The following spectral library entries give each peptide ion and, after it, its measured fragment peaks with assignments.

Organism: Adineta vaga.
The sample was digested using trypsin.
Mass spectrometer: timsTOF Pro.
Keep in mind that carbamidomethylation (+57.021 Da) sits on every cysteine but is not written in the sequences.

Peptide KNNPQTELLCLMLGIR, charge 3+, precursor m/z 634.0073
- 278.119 [386]
- 289.203 [410]
- 324.656 [417]
- 328.194 [379]
- 333.673 [448]
- 340.162 [641] b(3)-17
- 345.230 [1455]
- 346.228 [856]
- 356.386 [345]
- 357.189 [483] b(3)
- 397.691 [1000] b(7)-18(2+)
- 407.239 [448]
- 423.735 [386]
- 431.736 [759] y(7)(2+)
- 441.280 [914] y(4)-17
- 458.311 [4160] y(4)
- 465.245 [445]
- 499.750 [345]
- 513.264 [345]
- 520.290 [607]
- 539.787 [362]
- 542.781 [362]
- 548.200 [410]
- 551.280 [545]
- 554.785 [431]
- 589.287 [397]
- 589.350 [6802] y(5)
- 589.401 [641]
- 589.915 [617]
- 599.799 [638] b(10)(2+)
- 610.725 [362]
- 622.242 [369]
- 648.325 [649]
- 651.321 [355]
- 665.342 [600] b(6)-18
- 666.328 [535] b(6)-17
- 678.360 [345]
- 683.349 [1404] b(6)
- 685.325 [514]
- 702.435 [7671] y(6)
- 703.879 [403]
- 713.350 [435] b(12)-17(2+)
- 735.367 [687]
- 743.354 [607]
- 759.909 [355]
- 783.436 [414]
- 795.365 [473] b(7)-17
- 812.392 [5322] b(7)
- 839.411 [355]
- 842.417 [587]
- 862.466 [10000] y(7)
- 894.434 [390]
- 897.489 [607]
- 900.433 [373]
- 907.447 [652]
- 914.977 [403]
- 925.478 [4060] b(8)
- 936.529 [379]
- 966.401 [352]
- 975.546 [3357] y(8)
- 994.526 [341]
- 1021.492 [452]
- 1038.559 [2654] b(9)
- 3612.277 [766]
ID confidence: almost certain, 99%

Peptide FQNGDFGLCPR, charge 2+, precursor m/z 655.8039
- 272.172 [659] y(2)
- 276.135 [902] b(2)
- 343.123 [199]
- 345.160 [222]
- 373.150 [331] b(3)-17
- 390.181 [483] b(3)
- 398.143 [406]
- 407.689 [338]
- 415.158 [205] internal QNGD
- 428.148 [229]
- 432.203 [1353] y(3)
- 448.263 [459]
- 458.208 [241]
- 507.714 [219]
- 517.206 [371]
- 528.174 [257]
- 532.742 [251]
- 545.203 [651] b(5)-17
- 545.288 [639] y(4)
- 557.196 [269]
- 562.232 [673] b(5)
- 573.269 [670] y(10)-18(2+)
- 579.299 [422]
- 582.266 [223] y(10)(2+)
- 582.770 [414]
- 583.215 [220]
- 586.264 [308]
- 600.250 [405]
- 602.219 [619]
- 602.308 [2291] y(5)
- 605.255 [250]
- 622.278 [204]
- 646.793 [1295] p-18(2+)
- 694.327 [792]
- 748.290 [209]
- 749.377 [3958] y(6)
- 766.370 [306]
- 793.398 [718]
- 814.369 [696]
- 864.406 [1584] y(7)
- 880.425 [639]
- 885.479 [654]
- 921.427 [3259] y(8)
- 982.459 [353]
- 982.527 [236]
- 984.558 [195]
- 995.449 [278]
- 999.442 [304]
- 1018.445 [768] y(9)-17
- 1034.401 [317]
- 1035.467 [10000] y(9)
- 1082.491 [975]
- 1129.471 [390]
- 1146.509 [2468] y(10)-17
- 1163.516 [284] y(10)
- 1174.492 [576]
- 1275.562 [1246]
- 1291.504 [493]
- 1292.576 [2505]
- 1310.590 [1097] p
- 1311.523 [585]
- 1311.674 [931]
- 1967.026 [651]
- 5000.000 [527]
ID confidence: almost certain, 99%

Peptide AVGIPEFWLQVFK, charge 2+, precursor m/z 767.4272
- 227.103 [100] internal PE
- 228.135 [717] b(3)
- 294.181 [126] y(2)
- 313.224 [1219] a(4)
- 341.219 [390] b(4)
- 374.173 [235] internal PEF
- 393.251 [121] y(3)
- 521.309 [377] y(4)
- 532.257 [124]
- 560.252 [330] internal PEFW
- 634.393 [508] y(5)
- 645.341 [158]
- 673.336 [423] internal PEFWL
- 674.368 [107]
- 690.362 [177]
- 773.399 [109]
- 801.395 [809] internal PEFWLQ
- 820.473 [639] y(6)
- 872.468 [129] a(8)
- 900.463 [833] b(8)
- 967.541 [782] y(7)
- 1047.530 [293]
- 1096.585 [439] y(8)
- 1175.627 [121] y(9)-18
- 1176.619 [158] y(9)-17
- 1193.637 [10000] y(9)
- 1306.723 [194] y(10)
- 1363.744 [325] y(11)
- 1615.856 [122]
- 1792.961 [539]
- 2024.030 [100]
- 2985.093 [1221]
- 5000.000 [230]
ID confidence: almost certain, 99%

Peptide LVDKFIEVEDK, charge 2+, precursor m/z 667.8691
- 262.140 [273] y(2)
- 310.177 [174] b(3)-18
- 345.192 [128]
- 369.143 [187]
- 391.187 [324] y(3)
- 400.709 [234]
- 423.262 [338]
- 448.188 [121]
- 457.252 [146]
- 457.750 [179]
- 490.252 [264] y(4)
- 490.272 [118]
- 504.274 [271] y(8)(2+)
- 561.789 [496] y(9)(2+)
- 576.357 [119]
- 580.828 [127]
- 600.383 [445]
- 603.353 [176] b(5)
- 611.327 [220] y(10)(2+)
- 619.293 [344] y(5)
- 619.309 [160]
- 633.396 [133]
- 658.373 [135]
- 658.863 [813] p-18(2+)
- 659.376 [155]
- 688.375 [130]
- 701.433 [630]
- 703.352 [692]
- 716.430 [113] b(6)
- 732.381 [542] y(6)
- 733.360 [142]
- 745.422 [153]
- 746.429 [187]
- 800.478 [119]
- 812.428 [247]
- 816.456 [365]
- 829.523 [356]
- 845.476 [246] b(7)
- 852.411 [249]
- 861.415 [184]
- 879.444 [706] y(7)
- 885.487 [344]
- 913.486 [1221]
- 939.446 [274]
- 944.550 [307] b(8)
- 947.491 [345]
- 971.516 [147]
- 982.572 [121]
- 992.562 [133]
- 999.582 [438]
- 1007.528 [126] y(8)
- 1026.574 [1031]
- 1053.477 [153]
- 1074.539 [126]
- 1091.622 [602]
- 1122.564 [240] y(9)
- 1123.560 [303] y(9) iso1
- 1165.563 [145]
- 1189.645 [265]
- 1318.672 [118]
- 1334.742 [10000]
- 1335.598 [443]
- 3311.724 [128]
- 5000.000 [205]
ID confidence: almost certain, 99%